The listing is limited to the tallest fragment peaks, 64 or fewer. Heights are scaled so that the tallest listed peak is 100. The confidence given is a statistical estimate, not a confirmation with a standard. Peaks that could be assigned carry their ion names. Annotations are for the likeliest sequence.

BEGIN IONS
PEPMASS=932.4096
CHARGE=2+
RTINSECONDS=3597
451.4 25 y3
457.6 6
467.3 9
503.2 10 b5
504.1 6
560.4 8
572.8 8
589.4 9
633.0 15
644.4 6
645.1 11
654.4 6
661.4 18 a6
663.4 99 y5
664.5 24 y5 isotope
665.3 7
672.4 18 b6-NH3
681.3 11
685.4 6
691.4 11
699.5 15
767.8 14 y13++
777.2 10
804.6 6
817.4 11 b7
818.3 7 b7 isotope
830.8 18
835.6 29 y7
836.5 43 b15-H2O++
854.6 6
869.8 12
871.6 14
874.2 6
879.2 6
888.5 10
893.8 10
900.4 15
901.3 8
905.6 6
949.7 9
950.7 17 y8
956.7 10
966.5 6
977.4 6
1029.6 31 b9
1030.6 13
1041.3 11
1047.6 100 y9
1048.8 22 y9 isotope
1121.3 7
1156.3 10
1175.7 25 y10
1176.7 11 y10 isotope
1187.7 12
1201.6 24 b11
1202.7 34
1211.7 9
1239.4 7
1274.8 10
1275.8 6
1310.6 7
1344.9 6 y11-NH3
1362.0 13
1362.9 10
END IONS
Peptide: NTDGDWKPN[+0.9840]GDPDYLR
Conf.: 98%
Modified residues: deamidation on N9
Chemical formula: C80H114N22O30
Calculated monoisotopic mass: 1862.8071 Da
Mass error: -1.3 ppm
Backbone bonds with an ion: 8 of 15
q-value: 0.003
Observed mass: 1862.805 Da
Stretches of unproven order: N1-D3, G4-D5, G10-D11, P12-D13, Y14-R16

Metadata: The sample was sourced from Haloferax volcanii. Experimental condition: material: cytoplasmic extract, nickel affinity eluate; extract: His6-tag co-affinity isolation, tryptic digest. Digestion: trypsin. Instrument = LTQ Orbitrap Velos; fragmentation = CID. Fragment m/z values are accurate only to about 0.5.